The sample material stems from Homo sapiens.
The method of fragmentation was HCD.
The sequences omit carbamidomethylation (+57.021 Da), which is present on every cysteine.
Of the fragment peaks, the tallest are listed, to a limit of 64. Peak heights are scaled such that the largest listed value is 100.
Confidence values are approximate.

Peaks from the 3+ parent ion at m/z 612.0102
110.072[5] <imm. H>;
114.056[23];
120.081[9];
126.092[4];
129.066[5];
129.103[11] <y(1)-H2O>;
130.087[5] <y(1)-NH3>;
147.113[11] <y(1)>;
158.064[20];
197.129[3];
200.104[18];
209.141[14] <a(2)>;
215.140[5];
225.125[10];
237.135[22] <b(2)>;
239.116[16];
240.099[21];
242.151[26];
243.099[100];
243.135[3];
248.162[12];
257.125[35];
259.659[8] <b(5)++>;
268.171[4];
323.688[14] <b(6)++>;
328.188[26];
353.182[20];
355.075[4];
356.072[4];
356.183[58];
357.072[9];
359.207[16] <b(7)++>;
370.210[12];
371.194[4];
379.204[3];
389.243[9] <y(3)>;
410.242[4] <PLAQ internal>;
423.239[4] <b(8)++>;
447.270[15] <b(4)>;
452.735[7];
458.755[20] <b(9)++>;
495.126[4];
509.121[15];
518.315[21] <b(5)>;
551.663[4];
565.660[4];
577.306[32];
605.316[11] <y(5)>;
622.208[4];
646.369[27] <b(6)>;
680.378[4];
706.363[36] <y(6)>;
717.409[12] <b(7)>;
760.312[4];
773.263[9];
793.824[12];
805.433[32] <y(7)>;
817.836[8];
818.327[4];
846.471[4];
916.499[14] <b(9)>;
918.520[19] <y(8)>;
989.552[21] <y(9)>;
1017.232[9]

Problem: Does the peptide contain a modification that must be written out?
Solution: The answer is no.

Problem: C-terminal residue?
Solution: Lysine (K).

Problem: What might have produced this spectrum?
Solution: HVPLAQAQALVTSELEK, high

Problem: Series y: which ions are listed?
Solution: y1, y3, y5, y6, y7, y8 and y9.

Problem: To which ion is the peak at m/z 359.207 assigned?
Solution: m/z 359.207 is due to b(7)++, that is, the first 7 residues (HVPLAQA), charge 2+.